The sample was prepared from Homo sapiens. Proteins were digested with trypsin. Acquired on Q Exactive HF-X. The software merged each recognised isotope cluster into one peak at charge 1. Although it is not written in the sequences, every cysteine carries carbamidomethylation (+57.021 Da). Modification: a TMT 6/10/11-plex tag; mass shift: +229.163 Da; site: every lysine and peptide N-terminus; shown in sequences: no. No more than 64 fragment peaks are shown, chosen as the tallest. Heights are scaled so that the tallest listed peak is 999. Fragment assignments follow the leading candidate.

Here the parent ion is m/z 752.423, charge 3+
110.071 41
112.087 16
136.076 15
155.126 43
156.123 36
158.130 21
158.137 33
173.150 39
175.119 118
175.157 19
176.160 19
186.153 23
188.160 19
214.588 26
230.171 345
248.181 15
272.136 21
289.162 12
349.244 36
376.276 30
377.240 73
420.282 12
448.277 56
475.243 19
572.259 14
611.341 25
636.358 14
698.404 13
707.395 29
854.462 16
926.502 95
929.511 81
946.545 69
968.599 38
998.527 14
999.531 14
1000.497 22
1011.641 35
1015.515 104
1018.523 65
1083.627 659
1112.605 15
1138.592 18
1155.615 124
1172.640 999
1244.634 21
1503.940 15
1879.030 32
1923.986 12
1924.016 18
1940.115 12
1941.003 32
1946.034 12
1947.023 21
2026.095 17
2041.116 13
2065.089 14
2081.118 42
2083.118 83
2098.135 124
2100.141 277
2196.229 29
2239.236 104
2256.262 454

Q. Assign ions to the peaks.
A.
- 175.119: y1
- 289.162: y2
- 475.243: y3
- 946.545: y5
- 1172.640: y7
- 1879.030: y11
- 377.240: b1
- 448.277: b2
- 611.341: b3
- 968.599: b4
- 1083.627: b5
- 272.136: y2-NH3
- 572.259: y4-NH3
- 929.511: y5-NH3
- 1155.615: y7-NH3
- 349.244: a1
- 420.282: a2
- 636.358: internal YKD
- 698.404: internal PEKN
- 707.395: internal AYKD
- 998.527: internal PEKNWN
- 112.087: immonium R-NH3
- 136.076: immonium Y
- 230.171: tag ion
- 999.531: internal PEKNWN 13C

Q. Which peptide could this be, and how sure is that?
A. {"FAYKDPEKNWNR": "99%"}

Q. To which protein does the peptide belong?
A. Structural maintenance of chromosomes protein 2 (SMC2, O95347), residues 508 to 519.